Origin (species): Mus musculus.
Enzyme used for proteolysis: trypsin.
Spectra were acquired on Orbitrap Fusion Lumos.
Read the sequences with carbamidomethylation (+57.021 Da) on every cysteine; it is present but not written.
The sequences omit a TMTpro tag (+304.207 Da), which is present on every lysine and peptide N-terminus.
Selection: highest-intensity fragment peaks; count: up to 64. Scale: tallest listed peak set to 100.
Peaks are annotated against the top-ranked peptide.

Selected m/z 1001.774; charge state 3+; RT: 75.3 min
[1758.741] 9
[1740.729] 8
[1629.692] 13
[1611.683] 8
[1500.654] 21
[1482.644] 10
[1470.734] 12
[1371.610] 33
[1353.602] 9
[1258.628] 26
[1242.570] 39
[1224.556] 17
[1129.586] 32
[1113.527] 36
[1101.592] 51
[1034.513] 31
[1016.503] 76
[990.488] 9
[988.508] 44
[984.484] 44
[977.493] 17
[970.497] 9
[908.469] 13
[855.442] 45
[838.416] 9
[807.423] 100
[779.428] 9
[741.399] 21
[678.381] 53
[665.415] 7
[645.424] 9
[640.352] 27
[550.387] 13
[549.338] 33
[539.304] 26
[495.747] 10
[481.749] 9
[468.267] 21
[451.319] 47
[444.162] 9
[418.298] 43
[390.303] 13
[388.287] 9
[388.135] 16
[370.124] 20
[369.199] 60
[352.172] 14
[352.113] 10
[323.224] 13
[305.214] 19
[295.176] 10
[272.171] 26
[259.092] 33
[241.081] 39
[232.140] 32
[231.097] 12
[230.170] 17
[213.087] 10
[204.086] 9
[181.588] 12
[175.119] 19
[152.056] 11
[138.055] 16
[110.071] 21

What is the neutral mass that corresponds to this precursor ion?
Multiplying (m/z − 1.00728) by 3 gives a neutral mass of 3002.300 Da.

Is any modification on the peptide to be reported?
Yes, the peptide carries phosphorylation on S6.

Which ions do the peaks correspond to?
y1+ (175.119); y2+ (232.140); y3+ (369.199); y4+ (468.267); y5+ (539.304); y6+ (640.352); y7+ (741.399); y8+ (855.442); y9+ (984.484); y10+ (1113.527); y11+ (1242.570); y12+ (1371.610); y13+ (1500.654); y14+ (1629.692); y15+ (1758.741); b1+ (418.298); b2+ (549.338); b3+ (678.381); b4+ (807.423); b5+ (908.469); y3-NH3+ (352.172); y8-NH3+ (838.416); y11-H2O+ (1224.556); y12-H2O+ (1353.602); y13-H2O+ (1482.644); y14-H2O+ (1611.683); y15-H2O+ (1740.729); b6-H3PO4+ (977.493); b7-H3PO4+ (1034.513); a1+ (390.303); a4+ (779.428); internal ET-H2O (213.087); internal ET (231.097); internal EE-H2O (241.081); internal EE (259.092); internal EEE-H2O (370.124); internal EEE (388.135); immonium H (110.071); tag ion (305.214)

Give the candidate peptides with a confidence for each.
1. IMEETS[Phospho]GIEEEEEEENTTAVHGR [0.98]

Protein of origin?
Bromodomain adjacent to zinc finger domain protein 2A (Baz2a, Q91YE5), residues 1037 to 1059.

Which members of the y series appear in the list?
y1, y2, y3, y4, y5, y6, y7, y8, y9, y10, y11, y12, y13, y14 and y15.

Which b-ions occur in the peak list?
b1, b2, b3, b4 and b5.

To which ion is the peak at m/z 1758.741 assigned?
Identity of m/z 1758.741: y15+ - the last 15 residues (EEEEEEENTTAVHGR), charge 1+.